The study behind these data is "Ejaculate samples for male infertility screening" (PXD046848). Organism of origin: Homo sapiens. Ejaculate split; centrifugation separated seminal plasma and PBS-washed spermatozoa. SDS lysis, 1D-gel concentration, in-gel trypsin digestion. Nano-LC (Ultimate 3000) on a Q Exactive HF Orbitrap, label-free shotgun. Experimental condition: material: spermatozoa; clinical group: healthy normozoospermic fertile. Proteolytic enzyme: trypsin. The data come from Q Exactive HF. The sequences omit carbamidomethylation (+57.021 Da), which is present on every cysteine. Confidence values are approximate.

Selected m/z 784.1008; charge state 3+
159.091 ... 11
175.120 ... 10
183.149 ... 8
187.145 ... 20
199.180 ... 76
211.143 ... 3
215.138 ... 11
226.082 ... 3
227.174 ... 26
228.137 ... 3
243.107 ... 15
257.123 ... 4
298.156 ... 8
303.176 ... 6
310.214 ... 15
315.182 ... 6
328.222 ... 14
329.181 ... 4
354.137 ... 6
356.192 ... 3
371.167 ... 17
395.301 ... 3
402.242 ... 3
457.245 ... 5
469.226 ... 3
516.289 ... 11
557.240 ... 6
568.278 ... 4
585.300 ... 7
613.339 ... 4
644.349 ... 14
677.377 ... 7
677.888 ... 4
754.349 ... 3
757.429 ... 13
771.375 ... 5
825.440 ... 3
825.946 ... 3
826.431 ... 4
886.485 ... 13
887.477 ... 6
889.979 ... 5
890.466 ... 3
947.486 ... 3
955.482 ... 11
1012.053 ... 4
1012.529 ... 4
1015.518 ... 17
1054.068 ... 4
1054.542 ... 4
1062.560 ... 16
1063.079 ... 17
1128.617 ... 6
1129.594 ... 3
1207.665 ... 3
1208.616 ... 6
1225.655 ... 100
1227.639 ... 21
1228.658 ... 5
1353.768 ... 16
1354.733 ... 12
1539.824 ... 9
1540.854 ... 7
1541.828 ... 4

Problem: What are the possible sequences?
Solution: LITINQQWKPIEELQNVQR - very high, 99%

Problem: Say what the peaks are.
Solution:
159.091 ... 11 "immonium W"
175.120 ... 10 "y1"
183.149 ... 8 "int(PI-CO)"
187.145 ... 20 "int(IT-CO)"
199.180 ... 76 "a2"
211.143 ... 3 "int(PI)"
215.138 ... 11 "int(IT)"
226.082 ... 3 "unassigned"
227.174 ... 26 "b2"
228.137 ... 3 "unassigned"
243.107 ... 15 "int(NQ)"
257.123 ... 4 "int(QQ)"
298.156 ... 8 "unassigned"
303.176 ... 6 "y2"
310.214 ... 15 "b3-H2O"
315.182 ... 6 "int(WK)"
328.222 ... 14 "b3"
329.181 ... 4 "int(TIN)"
354.137 ... 6 "unassigned"
356.192 ... 3 "int(INQ)"
371.167 ... 17 "int(NQQ)"
395.301 ... 3 "unassigned"
402.242 ... 3 "y3"
457.245 ... 5 "unassigned"
469.226 ... 3 "int(PIEE)"
516.289 ... 11 "y4"
557.240 ... 6 "unassigned"
568.278 ... 4 "unassigned"
585.300 ... 7 "unassigned"
613.339 ... 4 "y10^2+"
644.349 ... 14 "y5"
677.377 ... 7 "y11^2+"
677.888 ... 4 "unassigned"
754.349 ... 3 "unassigned"
757.429 ... 13 "y6"
771.375 ... 5 "unassigned"
825.440 ... 3 "y13-H2O^2+"
825.946 ... 3 "y13-NH3^2+"
826.431 ... 4 "unassigned"
886.485 ... 13 "y7"
887.477 ... 6 "unassigned"
889.979 ... 5 "y14-NH3^2+"
890.466 ... 3 "unassigned"
947.486 ... 3 "unassigned"
955.482 ... 11 "y15^2+"
1012.053 ... 4 "y16^2+"
1012.529 ... 4 "unassigned"
1015.518 ... 17 "y8"
1054.068 ... 4 "y17-NH3^2+"
1054.542 ... 4 "unassigned"
1062.560 ... 16 "y17^2+"
1063.079 ... 17 "unassigned"
1128.617 ... 6 "y9"
1129.594 ... 3 "unassigned"
1207.665 ... 3 "y10-H2O"
1208.616 ... 6 "y10-NH3"
1225.655 ... 100 "y10"
1227.639 ... 21 "unassigned"
1228.658 ... 5 "unassigned"
1353.768 ... 16 "y11"
1354.733 ... 12 "unassigned"
1539.824 ... 9 "y12"
1540.854 ... 7 "unassigned"
1541.828 ... 4 "unassigned"

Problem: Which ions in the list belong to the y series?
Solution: y1, y2, y3, y4, y5, y6, y7, y8, y9, y10, y11, y12, y15, y16 and y17.

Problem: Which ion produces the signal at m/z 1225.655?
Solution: m/z 1225.655 = y10; the last 10 residues (PIEELQNVQR), charge 1+.

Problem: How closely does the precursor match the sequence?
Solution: The error is 0.0 ppm relative to the theoretical m/z of 784.1008.